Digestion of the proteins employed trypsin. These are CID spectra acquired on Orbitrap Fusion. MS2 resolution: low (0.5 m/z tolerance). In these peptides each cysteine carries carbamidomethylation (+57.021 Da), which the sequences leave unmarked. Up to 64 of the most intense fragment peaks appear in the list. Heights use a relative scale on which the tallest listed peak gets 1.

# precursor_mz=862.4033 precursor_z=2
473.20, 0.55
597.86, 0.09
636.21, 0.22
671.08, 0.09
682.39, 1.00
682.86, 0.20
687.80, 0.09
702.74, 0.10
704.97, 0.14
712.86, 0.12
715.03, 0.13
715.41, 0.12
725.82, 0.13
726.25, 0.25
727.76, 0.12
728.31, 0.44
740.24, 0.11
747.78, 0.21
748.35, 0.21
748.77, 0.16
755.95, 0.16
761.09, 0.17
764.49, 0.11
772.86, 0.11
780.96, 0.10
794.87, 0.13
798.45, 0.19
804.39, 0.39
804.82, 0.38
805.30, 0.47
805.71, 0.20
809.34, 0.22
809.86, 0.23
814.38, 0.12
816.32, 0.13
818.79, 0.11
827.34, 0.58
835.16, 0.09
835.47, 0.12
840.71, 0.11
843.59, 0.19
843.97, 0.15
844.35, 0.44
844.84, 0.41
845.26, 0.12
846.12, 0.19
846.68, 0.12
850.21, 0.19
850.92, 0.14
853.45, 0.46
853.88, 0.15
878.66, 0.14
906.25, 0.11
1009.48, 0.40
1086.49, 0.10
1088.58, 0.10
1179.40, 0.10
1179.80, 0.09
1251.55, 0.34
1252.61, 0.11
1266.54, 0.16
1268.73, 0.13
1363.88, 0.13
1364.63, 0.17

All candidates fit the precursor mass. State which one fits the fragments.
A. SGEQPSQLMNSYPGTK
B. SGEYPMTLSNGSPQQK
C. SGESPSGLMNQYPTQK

Choice C (SGESPSGLMNQYPTQK). b and y ions with a match: 3 for A, 3 for B and 15 for C.

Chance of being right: 99%
Explained peaks:
473.20,y(4)+
636.21,y(5)+
764.49,y(6)+
1009.48,y(8)+
1179.40,y(10)+
1266.54,y(11)+
682.39,y(12)++
725.82,y(13)++
818.79,y(15)++
715.41,b(8)+
846.12,b(9)+
1088.58,b(11)+
1251.55,b(12)+
853.45,precursor-H2O++
1252.61,b(12)+ 13C